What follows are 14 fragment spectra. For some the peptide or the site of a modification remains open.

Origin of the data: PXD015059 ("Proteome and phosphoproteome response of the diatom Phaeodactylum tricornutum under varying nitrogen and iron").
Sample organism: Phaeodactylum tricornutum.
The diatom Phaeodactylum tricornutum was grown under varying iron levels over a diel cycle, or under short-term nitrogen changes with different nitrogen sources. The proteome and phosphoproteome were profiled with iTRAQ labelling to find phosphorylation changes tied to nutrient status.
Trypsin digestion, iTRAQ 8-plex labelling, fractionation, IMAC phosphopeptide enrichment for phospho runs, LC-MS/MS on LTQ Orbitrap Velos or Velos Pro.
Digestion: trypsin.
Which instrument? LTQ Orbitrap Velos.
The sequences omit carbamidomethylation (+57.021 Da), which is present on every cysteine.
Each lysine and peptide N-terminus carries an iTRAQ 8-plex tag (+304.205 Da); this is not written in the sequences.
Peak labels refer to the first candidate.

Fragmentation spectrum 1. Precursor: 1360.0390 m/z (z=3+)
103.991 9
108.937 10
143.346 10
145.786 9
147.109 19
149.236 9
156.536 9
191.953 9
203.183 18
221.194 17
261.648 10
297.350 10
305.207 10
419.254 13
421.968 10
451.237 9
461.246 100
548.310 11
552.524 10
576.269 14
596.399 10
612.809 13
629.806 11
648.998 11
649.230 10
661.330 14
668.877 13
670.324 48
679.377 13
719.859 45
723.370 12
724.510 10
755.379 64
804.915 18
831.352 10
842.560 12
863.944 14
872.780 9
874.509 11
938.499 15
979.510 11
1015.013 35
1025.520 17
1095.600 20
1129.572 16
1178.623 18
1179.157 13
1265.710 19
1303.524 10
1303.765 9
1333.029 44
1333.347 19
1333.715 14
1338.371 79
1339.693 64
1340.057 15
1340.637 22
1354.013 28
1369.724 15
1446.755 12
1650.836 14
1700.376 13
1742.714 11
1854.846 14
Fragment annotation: y4 461.25, y5 +D 576.27, y7 +SK 1095.60, y7(2+) 548.31, y9 +GI 1265.71, y10(2+) +A 668.88, y14(2+) 863.94, y17(2+) +SSQ 1015.01, y20(2+) +VID 1178.62, y24(2+) 1369.72, b1 +N 419.25, b3 +M(ox)I 679.38, b6 +TGT 938.50, b7 +S 1025.52, p-CH4SO(3+) 1338.37, p-NH3(3+) 1354.01
Proposed peptide: NM(ox)ITGTSQADVAVLVIDSSQGGFEAGISKDGQTR as its M+1 isotope - 90%
Modifications: oxidation on M2; Intensity explained: 35%; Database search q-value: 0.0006; Organism: Phaeodactylum tricornutum

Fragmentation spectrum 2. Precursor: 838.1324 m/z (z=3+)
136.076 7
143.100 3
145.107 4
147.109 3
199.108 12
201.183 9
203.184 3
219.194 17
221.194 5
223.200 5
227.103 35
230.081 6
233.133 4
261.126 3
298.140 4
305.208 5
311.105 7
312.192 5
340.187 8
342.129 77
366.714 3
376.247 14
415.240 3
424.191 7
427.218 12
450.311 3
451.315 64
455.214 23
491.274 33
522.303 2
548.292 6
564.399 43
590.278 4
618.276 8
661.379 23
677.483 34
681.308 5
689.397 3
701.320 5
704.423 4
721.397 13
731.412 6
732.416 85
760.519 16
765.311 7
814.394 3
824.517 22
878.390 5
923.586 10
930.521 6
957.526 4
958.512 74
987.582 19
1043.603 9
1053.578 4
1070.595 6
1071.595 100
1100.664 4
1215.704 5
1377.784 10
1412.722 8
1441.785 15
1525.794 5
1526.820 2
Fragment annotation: y1 +K 451.32, y2 +I 564.40, y3 +L 677.48, y4 +M(ox) 824.52, y5 +Y 987.58, y6 +L 1100.66, y9 +PED 1441.79, y9(2+) 721.40, b1 +A 376.25, b2 +N(deam) 491.27, b3 +G 548.29, b4 +L 661.38, b5 +A 732.42, b7 +PE 958.51, b8 +I 1071.60, b11 +PED 1412.72, b12 +L 1525.79, y4-CH4SO 760.52, y5-CH4SO 923.59, y9-CH4SO 1377.78, y9-CH4SO(2+) 689.40, b8-H2O 1053.58, a5 704.42, a7 930.52, a8 1043.60, internal-PE-CO 199.11, internal-PE 227.10, internal-M(ox)L-CO 233.13, internal-M(ox)L 261.13, internal-APE 298.14, internal-YM(ox) 311.11, internal-PEI 340.19, internal-PED 342.13, internal-LYM(ox) 424.19, internal-IPED 455.21, internal-PEDLY 618.28, internal-PEIPED 681.31, internal-PEDLYM(ox) 765.31, immonium Y 136.08
Proposed peptide: AN(deam)GLAPEIPEDLYM(ox)LIK - 99%
Modifications: deamidation on N2 and oxidation on M14; Intensity explained: 87%; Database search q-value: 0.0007; Organism: Phaeodactylum tricornutum

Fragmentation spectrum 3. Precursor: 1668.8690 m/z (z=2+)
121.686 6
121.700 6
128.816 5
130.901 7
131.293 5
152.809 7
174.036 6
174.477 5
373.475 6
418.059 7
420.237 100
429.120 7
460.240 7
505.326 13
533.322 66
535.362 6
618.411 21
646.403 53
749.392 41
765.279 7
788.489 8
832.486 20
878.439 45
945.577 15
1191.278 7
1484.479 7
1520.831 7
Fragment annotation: y7 749.39, y8 +E 878.44, b1 +D 420.24, b2 +L 533.32, b3 +I 646.40, b4 +W 832.49, b5 +L 945.58, a2 505.33, a3 618.41
Proposed peptide: DLIWLLYDTSLLTSGFSLDEPATFASR as its M+1 isotope - 90%
Modifications: only the fixed ones; Intensity explained: 76%; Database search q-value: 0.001; Organism: Phaeodactylum tricornutum

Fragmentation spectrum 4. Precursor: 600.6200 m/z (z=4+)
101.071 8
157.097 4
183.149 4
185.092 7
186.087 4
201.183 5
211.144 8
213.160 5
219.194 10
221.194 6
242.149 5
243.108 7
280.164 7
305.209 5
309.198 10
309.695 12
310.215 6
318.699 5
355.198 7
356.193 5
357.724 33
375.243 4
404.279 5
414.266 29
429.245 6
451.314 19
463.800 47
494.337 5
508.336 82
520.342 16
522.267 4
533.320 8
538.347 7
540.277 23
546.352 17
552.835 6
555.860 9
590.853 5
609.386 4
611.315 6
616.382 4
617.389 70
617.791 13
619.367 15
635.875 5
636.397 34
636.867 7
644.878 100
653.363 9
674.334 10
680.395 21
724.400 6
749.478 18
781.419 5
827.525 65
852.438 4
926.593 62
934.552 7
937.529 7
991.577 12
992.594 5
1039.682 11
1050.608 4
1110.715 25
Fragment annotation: y1 +K 451.31, y2 +G 508.34, y3 +Q 636.40, y3(2+) 318.70, y4 +L 749.48, y4(2+) 375.24, y6 +GQ 934.55, y7 +G 991.58, y8(2+) +L 552.84, y10(2+) +PS 644.88, y11(2+) +A 680.40, b3 +AGL 546.35, b4 +A 617.39, b6 +PL 827.53, b7 +V 926.59, b8 +L 1039.68, b9 +A 1110.72, y3-NH3 619.37, y10-H2O(2+) 635.88, internal-PS-CO 157.10, internal-PL-CO 183.15, internal-PS 185.09, internal-GQ 186.09, internal-PL 211.14, internal-LV 213.16, internal-QL 242.15, internal-GGQ 243.11, internal-PSLG 355.20, internal-LGGQ 356.19, internal-PSLGGQ 540.28, immonium Q 101.07, tag ion 305.21
Proposed peptide: AGLAPLVLAPSLGGQLQGK as its M+1 isotope - 99%
Modifications: only the fixed ones; Intensity explained: 68%; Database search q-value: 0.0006; Organism: Phaeodactylum tricornutum

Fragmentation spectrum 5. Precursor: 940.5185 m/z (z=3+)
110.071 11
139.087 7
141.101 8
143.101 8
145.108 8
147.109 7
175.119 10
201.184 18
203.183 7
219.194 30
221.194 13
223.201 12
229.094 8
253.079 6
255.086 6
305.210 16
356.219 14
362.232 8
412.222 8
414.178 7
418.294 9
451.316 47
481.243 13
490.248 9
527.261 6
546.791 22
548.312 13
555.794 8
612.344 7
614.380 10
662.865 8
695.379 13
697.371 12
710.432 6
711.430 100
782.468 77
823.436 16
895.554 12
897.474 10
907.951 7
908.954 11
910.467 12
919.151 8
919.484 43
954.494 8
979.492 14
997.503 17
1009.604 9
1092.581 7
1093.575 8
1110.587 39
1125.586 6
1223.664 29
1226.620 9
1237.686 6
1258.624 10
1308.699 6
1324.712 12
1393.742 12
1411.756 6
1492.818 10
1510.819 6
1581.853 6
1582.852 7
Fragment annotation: y1 +K 451.32, y2 +Y 614.38, y3 +P 711.43, y3(2+) 356.22, y4 +A 782.47, y5 +I 895.55, y6 +N 1009.60, y8 +NN 1237.69, b1 +G 362.23, b2 +W 548.31, b3 +F 695.38, b4 +Q 823.44, b5 +S 910.47, b6 +S 997.50, b7 +L 1110.59, b8 +L 1223.66, b9 +T 1324.71, b10 +S 1411.76, b11 +V 1510.82, b12 +A 1581.85, b6-H2O 979.49, b7-H2O 1092.58, b10-H2O 1393.74, b11-H2O 1492.82, internal-NN 229.09, tag ion 305.21, b7-H2O M+1 1093.58, b12 M+1 1582.85
Proposed peptide: GWFQSSLLTSVANNNIAPYK as its M+1 isotope - 98%
Modifications: only the fixed ones; Intensity explained: 58%; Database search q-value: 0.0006; Organism: Phaeodactylum tricornutum

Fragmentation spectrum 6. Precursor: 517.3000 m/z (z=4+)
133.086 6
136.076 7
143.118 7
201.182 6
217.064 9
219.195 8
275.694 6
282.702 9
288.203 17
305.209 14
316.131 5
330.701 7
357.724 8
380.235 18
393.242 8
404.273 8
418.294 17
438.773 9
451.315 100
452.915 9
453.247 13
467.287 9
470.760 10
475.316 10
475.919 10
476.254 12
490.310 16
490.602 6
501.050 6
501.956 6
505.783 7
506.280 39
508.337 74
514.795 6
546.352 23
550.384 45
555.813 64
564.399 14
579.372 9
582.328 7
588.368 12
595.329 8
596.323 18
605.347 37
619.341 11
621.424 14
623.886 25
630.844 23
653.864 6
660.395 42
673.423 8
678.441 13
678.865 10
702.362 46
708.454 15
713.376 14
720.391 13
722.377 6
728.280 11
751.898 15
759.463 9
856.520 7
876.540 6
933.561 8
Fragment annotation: y1 +K 451.32, y2 +G 508.34, y3 +L 621.42, y4 +G 678.44, y6 +PT 876.54, y6(2+) 438.77, y7 +G 933.56, y7(2+) 467.29, y11(2+) 653.86, b1 +L 418.29, b2 +G 475.32, b3 +A 546.35, b4 +N 660.40, b5 +V 759.46, y13-NH3(2+) 751.90, tag ion 305.21
Proposed peptide: LGANVSSAQGPTGLGK as its M+1 isotope - 95%
Modifications: only the fixed ones; Intensity explained: 35%; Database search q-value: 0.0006; Organism: Phaeodactylum tricornutum

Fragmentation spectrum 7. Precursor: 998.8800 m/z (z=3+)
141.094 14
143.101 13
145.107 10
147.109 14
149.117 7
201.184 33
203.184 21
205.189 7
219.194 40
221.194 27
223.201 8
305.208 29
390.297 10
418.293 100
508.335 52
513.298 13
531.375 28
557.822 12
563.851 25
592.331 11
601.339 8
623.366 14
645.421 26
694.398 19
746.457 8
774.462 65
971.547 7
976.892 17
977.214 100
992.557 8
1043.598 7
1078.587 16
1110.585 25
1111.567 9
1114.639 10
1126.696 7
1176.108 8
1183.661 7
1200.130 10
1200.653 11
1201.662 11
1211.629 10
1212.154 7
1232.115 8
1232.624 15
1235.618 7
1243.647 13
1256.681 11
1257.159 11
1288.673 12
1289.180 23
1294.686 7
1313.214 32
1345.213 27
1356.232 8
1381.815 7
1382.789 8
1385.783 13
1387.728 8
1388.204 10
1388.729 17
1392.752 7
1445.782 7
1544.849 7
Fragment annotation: y2 +GK 508.34, y3 +D 623.37, y4 +A 694.40, y5 +K 1126.70, y5(2+) 563.85, y8 +GM(ox)D 1445.78, y16(2+) 1110.59, y18(2+) +NE 1232.12, y19(2+) +I 1288.67, b1 +I 418.29, b2 +I 531.38, b3 +N 645.42, b4 +E 774.46, b7 +PTA 1043.60, b8 +A 1114.64, b9 +S 1201.66, b11 +LA 1385.78, b18(2+) 1243.65, y9-CH4SO 1544.85, y16-CH4SO(2+) 1078.59, y18-CH4SO(2+) 1200.13, b9-H2O 1183.66, a1 390.30, p-CH4SO(3+) 977.21, tag ion 305.21, y18(2+) M+1 1232.62, y19(2+) M+1 1289.18
Proposed peptide: IINEPTAASLAYGM(ox)DKADGK as its M+1 isotope - 99%
Modifications: oxidation on M14; Intensity explained: 58%; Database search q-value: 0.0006; Organism: Phaeodactylum tricornutum

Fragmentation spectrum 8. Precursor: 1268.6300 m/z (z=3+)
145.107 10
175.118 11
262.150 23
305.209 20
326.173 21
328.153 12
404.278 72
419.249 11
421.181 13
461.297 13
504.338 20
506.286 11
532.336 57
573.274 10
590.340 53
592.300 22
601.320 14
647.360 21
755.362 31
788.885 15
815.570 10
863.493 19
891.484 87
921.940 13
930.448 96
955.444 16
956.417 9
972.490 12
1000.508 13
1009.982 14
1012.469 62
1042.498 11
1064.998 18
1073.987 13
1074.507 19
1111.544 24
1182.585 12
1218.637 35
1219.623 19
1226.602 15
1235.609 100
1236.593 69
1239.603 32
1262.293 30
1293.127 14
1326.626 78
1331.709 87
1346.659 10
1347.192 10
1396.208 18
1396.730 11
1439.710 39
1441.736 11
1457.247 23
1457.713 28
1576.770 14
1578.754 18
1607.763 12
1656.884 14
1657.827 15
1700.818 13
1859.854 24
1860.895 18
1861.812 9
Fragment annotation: y1 +R 175.12, y6 592.30, y7 +Y 755.36, y9 +AE 955.44, y10 +G 1012.47, y11 +V 1111.54, y12 +Q 1239.60, y13 +S 1326.63, y14 +L 1439.71, y15 +H 1576.77, y15(2+) 788.89, y18 +PGE 1859.85, y18(2+) 930.45, y21(2+) +EGT 1073.99, y24(2+) +PLD 1236.59, y25(2+) +L 1293.13, y30(2+) 1578.75, b1 +V 404.28, b2 +G 461.30, b3 +E 590.34, b4 +G 647.36, b6 +PF 891.48, b9 +PTE 1218.64, b10 +L 1331.71, b13 +PLD 1656.88, b20(2+) 1182.59, b23(2+) +LSQ 1346.66, b24(2+) +V 1396.21, y18-NH3(2+) 921.94, y21-H2O(2+) 1065.00, a6 863.49, p-H2O(3+) 1262.29, internal-PGEH 421.18, tag ion 305.21
Proposed peptide: VGEGPFPTELPLDEGTPGEHLSQVGAEYGTTTGR as its M+1 isotope - 99%
Modifications: only the fixed ones; Intensity explained: 66%; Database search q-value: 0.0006; Organism: Phaeodactylum tricornutum

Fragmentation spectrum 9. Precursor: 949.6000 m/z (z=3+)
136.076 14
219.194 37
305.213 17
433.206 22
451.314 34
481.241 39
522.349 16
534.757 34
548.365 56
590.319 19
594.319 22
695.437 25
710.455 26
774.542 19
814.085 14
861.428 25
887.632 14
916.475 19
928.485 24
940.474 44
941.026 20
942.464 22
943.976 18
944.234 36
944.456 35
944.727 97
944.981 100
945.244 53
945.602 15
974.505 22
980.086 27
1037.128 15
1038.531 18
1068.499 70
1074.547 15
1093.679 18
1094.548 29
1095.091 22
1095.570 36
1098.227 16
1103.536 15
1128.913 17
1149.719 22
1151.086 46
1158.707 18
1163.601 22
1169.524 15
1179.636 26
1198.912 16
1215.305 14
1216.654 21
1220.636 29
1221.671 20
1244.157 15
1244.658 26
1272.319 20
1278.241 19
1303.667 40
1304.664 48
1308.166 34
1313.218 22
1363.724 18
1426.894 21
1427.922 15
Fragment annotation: no assignments
Proposed peptide: none found

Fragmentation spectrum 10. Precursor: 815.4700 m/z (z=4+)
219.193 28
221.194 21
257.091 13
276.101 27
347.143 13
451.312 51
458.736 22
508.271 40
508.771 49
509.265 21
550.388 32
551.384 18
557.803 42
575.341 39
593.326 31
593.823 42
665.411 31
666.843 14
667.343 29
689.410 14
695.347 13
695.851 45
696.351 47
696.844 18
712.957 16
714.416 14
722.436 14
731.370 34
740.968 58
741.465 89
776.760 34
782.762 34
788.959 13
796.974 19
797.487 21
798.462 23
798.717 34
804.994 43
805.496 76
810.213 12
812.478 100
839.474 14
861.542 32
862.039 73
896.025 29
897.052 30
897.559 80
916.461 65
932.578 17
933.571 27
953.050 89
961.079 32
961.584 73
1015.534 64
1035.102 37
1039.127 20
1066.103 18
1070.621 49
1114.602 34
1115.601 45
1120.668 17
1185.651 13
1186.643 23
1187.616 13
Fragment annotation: y1 +K 451.31, y2 +V 550.39, y3 +D 665.41, y4 +F 812.48, b4 689.41, b10(2+) 788.96, b12(2+) +TI 896.03, b13(2+) +N 953.05, b15(2+) +PE 1066.10, b16-NH3(2+) 1114.60
Proposed peptide: LVGDAAKNQATINPENTVFDVK as its M+2 isotope - 85%; else LVGDAAKNQATINPEN(deam)TVFDVK as its M+1 isotope - 5%
The 1 Da shift has two readings: isotope or deamidation.
Modifications: only the fixed ones; Intensity explained: 18%; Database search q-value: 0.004; Organism: Phaeodactylum tricornutum

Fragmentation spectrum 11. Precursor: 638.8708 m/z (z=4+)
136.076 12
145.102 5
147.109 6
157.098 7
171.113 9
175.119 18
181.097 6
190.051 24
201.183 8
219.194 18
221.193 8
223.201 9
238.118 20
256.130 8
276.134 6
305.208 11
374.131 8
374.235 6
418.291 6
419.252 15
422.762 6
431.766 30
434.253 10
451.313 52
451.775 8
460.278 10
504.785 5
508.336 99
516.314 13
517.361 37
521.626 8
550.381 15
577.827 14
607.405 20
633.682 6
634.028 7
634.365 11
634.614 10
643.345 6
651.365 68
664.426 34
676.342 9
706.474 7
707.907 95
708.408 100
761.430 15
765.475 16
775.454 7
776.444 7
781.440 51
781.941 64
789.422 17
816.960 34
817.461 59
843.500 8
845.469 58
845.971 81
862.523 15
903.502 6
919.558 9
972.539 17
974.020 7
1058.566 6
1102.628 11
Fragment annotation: y1 +K 451.31, y2 +G 508.34, y3 +V 607.41, y4 +G 664.43, y5 +T 765.48, y6 +P 862.52, y6(2+) 431.77, y7 +G 919.56, y7(2+) 460.28, b1 +N 419.25, b8(2+) 577.83, b9(2+) +F 651.37, b10(2+) +I 707.91, b11(2+) +F 781.44, b12(2+) +A 816.96, b13(2+) +G 845.47, y5-H2O(2+) 374.24, y6-H2O(2+) 422.76, p-NH3(4+) 634.37, internal-GV 157.10, internal-GPT-H2O 238.12, internal-GPT 256.13, internal-FAG 276.13, p-NH3(4+) M+1 634.61, b10(2+) M+1 708.41, b11(2+) M+1 781.94, b12(2+) M+1 817.46, b13(2+) M+1 845.97
Proposed peptide: NPNRPIASFIFAGPTGVGK as its M+1 isotope - 99%
Modifications: only the fixed ones; Intensity explained: 72%; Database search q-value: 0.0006; Organism: Phaeodactylum tricornutum

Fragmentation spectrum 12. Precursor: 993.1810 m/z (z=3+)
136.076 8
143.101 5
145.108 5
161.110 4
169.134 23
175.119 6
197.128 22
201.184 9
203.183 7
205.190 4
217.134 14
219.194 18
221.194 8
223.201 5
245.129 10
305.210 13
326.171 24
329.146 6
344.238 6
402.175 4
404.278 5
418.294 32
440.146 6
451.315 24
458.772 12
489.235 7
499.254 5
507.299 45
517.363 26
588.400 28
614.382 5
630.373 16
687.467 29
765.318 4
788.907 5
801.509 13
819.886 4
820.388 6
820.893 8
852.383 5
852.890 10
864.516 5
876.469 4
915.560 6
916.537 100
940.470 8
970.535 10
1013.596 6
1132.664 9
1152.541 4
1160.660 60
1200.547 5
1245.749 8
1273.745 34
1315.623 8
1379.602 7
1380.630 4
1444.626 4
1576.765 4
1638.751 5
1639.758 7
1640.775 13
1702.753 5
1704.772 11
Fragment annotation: y1 +K 451.32, y2 +Y 614.38, y4 +YM(diox) 940.47, y7 +YM(ox)E 1379.60, y10 +PVE 1704.77, y10(2+) 852.89, b1 +I 418.29, b2 +V 517.36, b3 +A 588.40, b4 +V 687.47, b5 +N 801.51, b6 +D 916.54, b7 +P 1013.60, b8 +F 1160.66, b9 +I 1273.75, y10-CH4SO 1640.78, y10-CH4SO(2+) 820.89, a8 1132.66, a9 1245.75, internal-PV-CO 169.13, internal-PV 197.13, internal-PF-CO 217.13, internal-PF 245.13, internal-PVE 326.17, internal-VND 329.15, internal-EYM(ox) 440.15, internal-PVEY 489.24, immonium Y 136.08, tag ion 305.21
Proposed peptide: IVAVNDPFIPVEYM(ox)EYM(diox)YK - 80%; else IVAVNDPFIP(ox)VEYMEYM(diox)YK - 10%
The peaks do not settle the modification site.
Organism: Phaeodactylum tricornutum

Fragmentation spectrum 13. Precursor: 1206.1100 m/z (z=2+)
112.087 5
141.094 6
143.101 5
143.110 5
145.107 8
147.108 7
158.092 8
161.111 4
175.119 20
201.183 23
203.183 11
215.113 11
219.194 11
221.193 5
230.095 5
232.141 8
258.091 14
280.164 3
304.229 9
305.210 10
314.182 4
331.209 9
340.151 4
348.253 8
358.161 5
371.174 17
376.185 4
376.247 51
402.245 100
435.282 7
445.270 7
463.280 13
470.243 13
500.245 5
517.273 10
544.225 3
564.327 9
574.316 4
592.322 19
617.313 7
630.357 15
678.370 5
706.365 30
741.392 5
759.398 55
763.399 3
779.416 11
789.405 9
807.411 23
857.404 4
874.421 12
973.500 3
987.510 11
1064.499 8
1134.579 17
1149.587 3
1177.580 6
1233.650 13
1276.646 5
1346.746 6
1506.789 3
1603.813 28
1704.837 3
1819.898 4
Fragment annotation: y1 +R 175.12, y2 +G 232.14, y3 +V 331.21, y4 +A 402.25, y5 +D 517.27, y6 +I 630.36, y7 +E 759.40, y8 +D 874.42, y9 +I 987.51, y10 +F 1134.58, y11 +V 1233.65, y12 +I 1346.75, y14 +PC 1603.81, b1 +A 376.25, b2 +S 463.28, b3 +E 592.32, b4 +N 706.37, b5 +T 807.41, b7 +PC 1064.50, b8 +I 1177.58, b9 +V 1276.65, y1-NH3 158.09, y2-NH3 215.11, y3-NH3 314.18, y5-NH3 500.25, y7-H2O 741.39, y8-NH3 857.40, b2-H2O 445.27, b3-H2O 574.32, b5-H2O 789.41, a1 348.25, a2 435.28, a3 564.33, a4 678.37, a5 779.42, a8 1149.59, internal-PC-CO 230.10, internal-PC 258.09, internal-IDE-H2O 340.15, internal-IDE 358.16, internal-PCI 371.17, internal-FID 376.19, internal-PCIV 470.24, internal-PCIVF 617.31, immonium R-NH3 112.09, tag ion 305.21
Proposed peptide: ASENTPCIVFIDEIDAVGR as its M+1 isotope - 99%
Modifications: only the fixed ones; Intensity explained: 85%; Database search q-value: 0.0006; Organism: Phaeodactylum tricornutum

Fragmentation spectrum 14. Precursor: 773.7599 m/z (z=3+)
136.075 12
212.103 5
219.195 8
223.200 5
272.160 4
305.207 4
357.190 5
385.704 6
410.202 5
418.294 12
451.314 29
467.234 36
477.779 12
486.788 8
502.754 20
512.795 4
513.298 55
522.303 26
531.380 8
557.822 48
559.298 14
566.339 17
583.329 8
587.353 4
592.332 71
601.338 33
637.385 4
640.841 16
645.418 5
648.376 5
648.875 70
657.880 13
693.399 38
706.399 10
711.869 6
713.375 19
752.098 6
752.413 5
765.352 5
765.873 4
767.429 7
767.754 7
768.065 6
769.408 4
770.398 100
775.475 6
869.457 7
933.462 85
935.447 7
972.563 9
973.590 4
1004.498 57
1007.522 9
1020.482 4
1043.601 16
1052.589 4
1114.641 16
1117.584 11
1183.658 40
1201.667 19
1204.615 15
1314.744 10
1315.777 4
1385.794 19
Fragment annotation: y1 +K 451.31, y2 +D 566.34, y3 +M(ox) 713.38, y3(2+) 357.19, y4 +G 770.40, y4(2+) 385.70, y5 +Y 933.46, y5(2+) 467.23, y6 +A 1004.50, y6(2+) 502.75, y7 +L 1117.58, y7(2+) 559.30, y8 +S 1204.62, b1 +I 418.29, b2 +I 531.38, b3 +N 645.42, b6 +EPT 972.56, b7 +A 1043.60, b8 +A 1114.64, b9 +S 1201.67, b10 +L 1314.74, b11 +A 1385.79, y4-CH4SO 706.40, b9-H2O 1183.66, p-NH3(3+) 767.75, internal-ASL 272.16, immonium Y 136.08
Proposed peptide: IINEPTAASLAYGM(ox)DK as its M+1 isotope - 99%
Modifications: oxidation on M14; Intensity explained: 53%; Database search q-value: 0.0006; Organism: Phaeodactylum tricornutum